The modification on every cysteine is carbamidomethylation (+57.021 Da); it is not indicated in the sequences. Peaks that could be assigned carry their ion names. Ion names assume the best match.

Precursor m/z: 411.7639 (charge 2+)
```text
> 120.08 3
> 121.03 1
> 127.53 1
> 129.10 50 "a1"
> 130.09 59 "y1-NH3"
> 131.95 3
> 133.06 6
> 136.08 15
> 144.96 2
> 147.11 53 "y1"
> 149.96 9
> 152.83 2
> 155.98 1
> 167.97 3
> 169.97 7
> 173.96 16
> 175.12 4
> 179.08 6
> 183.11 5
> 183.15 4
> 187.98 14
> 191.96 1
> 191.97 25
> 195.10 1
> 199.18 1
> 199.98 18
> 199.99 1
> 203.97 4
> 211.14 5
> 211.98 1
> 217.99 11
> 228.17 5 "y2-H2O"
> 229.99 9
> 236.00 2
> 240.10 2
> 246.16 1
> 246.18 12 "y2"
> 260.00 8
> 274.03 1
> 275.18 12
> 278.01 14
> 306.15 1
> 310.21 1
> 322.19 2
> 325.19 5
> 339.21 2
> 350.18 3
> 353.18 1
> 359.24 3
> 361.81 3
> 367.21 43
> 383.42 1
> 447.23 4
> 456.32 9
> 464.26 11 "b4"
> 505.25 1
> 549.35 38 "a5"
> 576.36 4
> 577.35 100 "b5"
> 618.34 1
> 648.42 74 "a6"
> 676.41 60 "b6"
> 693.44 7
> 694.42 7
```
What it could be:
#1 [Carbamyl]-LLGHLVK, probability 0.70

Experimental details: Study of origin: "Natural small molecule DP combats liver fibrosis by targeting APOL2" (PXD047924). Sample origin: Homo sapiens. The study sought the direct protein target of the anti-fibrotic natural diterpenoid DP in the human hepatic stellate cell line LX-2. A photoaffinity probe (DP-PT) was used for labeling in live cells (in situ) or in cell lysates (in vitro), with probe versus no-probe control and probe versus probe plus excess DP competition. Protein digestion was performed with trypsin. Instrument: Q Exactive; fragmentation: HCD.